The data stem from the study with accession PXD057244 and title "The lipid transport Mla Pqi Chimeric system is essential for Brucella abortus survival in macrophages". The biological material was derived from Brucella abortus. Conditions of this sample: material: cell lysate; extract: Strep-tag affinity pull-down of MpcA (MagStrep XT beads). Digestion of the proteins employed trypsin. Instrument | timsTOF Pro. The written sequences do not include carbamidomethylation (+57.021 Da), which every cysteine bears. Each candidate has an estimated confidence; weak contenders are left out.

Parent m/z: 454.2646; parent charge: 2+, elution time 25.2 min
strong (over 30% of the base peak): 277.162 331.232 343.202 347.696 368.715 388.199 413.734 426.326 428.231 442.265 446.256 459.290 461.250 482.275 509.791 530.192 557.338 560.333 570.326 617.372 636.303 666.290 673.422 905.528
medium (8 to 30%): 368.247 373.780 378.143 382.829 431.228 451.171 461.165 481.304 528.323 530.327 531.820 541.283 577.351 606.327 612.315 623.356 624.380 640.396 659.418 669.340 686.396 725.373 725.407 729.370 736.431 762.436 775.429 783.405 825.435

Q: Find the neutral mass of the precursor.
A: Mass (neutral) 906.515 Da, computed as (m/z − 1.00728) × 2.

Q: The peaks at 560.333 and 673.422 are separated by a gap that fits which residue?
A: Observed difference: 113.089. Matching residue: leucine or isoleucine (L/I). Residue mass: 113.084.

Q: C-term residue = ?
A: Lysine, written K.

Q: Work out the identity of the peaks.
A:
673.422  y6
331.232  y3
459.290  y4
560.333  y5
442.265  y4-NH3
431.228  b4-H2O

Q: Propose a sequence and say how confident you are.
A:
  AYLTQLAK: 0.98

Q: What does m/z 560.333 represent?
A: m/z: 560.333 | Ion: y5 | Description: the last 5 residues (TQLAK), charge 1+

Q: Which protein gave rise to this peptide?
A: Aminopeptidase P (BruAb1_1413, Q57C91), residues 250 to 257.

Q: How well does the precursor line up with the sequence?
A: The m/z calculates to 454.2660, so the error is -3.1 ppm.

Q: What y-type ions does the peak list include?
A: y3, y4, y5 and y6.